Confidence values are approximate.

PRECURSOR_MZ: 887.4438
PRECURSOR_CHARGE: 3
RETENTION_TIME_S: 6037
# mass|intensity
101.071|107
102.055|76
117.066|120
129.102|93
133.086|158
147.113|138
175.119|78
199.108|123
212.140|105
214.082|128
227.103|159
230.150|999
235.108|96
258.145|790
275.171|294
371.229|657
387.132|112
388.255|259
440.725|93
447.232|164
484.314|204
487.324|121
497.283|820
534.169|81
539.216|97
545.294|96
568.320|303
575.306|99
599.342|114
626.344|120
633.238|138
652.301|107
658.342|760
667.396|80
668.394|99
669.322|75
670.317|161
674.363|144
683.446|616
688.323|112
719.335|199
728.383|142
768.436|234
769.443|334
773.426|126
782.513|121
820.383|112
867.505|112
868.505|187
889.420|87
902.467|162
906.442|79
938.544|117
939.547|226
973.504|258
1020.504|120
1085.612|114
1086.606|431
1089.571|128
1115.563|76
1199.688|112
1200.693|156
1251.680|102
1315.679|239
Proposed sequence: (+57.02)-SILIDESTQATEPEC(+57.02)M(+15.99)VPVVLGAK - medium
What each peak is:
101.071 → immonium Q
102.055 → immonium E
117.066 → a1
129.102 → y1-H2O
147.113 → y1
199.108 → internal EP-CO
227.103 → internal EP
230.150 → a2
258.145 → b2
275.171 → y3
371.229 → b3
387.132 → internal PEC(+57.02)
388.255 → y4
484.314 → b4
487.324 → y5
534.169 → internal PEC(+57.02)M(+15.99)
545.294 → y10²⁺
599.342 → b5
626.344 → y12-CH4SO²⁺
633.238 → internal PEC(+57.02)M(+15.99)V
658.342 → y12²⁺
683.446 → y7
728.383 → b6
782.513 → y8
1089.571 → y10
1115.563 → b10
1251.680 → y12-CH4SO
1315.679 → y12

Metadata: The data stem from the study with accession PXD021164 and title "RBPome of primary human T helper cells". The sample derives from Homo sapiens. The sample: material: induced regulatory CD4+ T cells; treatment: UV crosslinking; extract: oligo-dT RNA interactome capture eluate, RNase treated. Protein digestion was performed with trypsin. Fragmentation: HCD; instrument: Q Exactive HF.